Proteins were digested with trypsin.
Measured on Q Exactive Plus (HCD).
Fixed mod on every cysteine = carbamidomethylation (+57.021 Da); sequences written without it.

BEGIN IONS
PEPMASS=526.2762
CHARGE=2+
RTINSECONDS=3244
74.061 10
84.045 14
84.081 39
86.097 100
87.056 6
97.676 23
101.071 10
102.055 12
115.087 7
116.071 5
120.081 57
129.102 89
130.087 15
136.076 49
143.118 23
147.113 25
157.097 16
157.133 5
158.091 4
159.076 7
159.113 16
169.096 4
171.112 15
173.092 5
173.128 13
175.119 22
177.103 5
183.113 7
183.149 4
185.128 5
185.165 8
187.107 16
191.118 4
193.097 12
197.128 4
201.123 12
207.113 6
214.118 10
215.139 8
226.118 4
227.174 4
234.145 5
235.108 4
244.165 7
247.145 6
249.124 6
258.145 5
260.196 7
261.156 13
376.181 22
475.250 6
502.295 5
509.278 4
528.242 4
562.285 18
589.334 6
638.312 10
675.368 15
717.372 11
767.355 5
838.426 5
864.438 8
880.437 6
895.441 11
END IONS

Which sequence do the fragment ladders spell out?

At charge 2+, a precursor m/z of 526.2762 gives a neutral mass of 1050.538 Da.

y series read C-terminus first; origin at water plus a proton (19.018):
y1 147.113: +128.095 = K
y? 261.156: +114.043 = maybe N, or G + G
y? 376.181: +115.025 = D
y? 475.250: +99.069 = V
y? 562.285: +87.035 = S
y? 675.368: +113.083 = L/I
y? 838.426: +163.058 = Y
y? 895.441: +57.015 = G
Step from the last y ion to MH+: 156.10 = a gap consistent with R, or G + V

b ladder (N-terminus first), start = proton (1.007):
b? 157.097: +156.090 = a gap consistent with R, or G + V
b? 214.118: +57.021 = G

That gives <gap 156.090>GYLSVD<gap 114.043>K; these steps do not settle the rest. L stands for leucine or isoleucine, which have the same mass.

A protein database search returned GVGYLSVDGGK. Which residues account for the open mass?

156.090 = GV (calculated 156.090)
114.043 = GG (calculated 114.043)
Total: 1050.535 Da calculated, 1050.538 Da from the precursor.

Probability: 0.99
Labelled peaks: {"imm(K-NH3)": 84.081, "imm(L/I)": 86.097, "a2+": 129.102, "y1-NH3+": 130.087, "imm(Y)": 136.076, "y1+": 147.113, "b2+": 157.097, "int(LS-CO)": 173.128, "int(LS-H2O)": 183.113, "y2-NH3+": 187.107, "int(LS)": 201.123, "b3+": 214.118, "y3+": 261.156, "y4+": 376.181, "y5+": 475.250, "y6+": 562.285, "y7+": 675.368, "y8+": 838.426, "y9+": 895.441}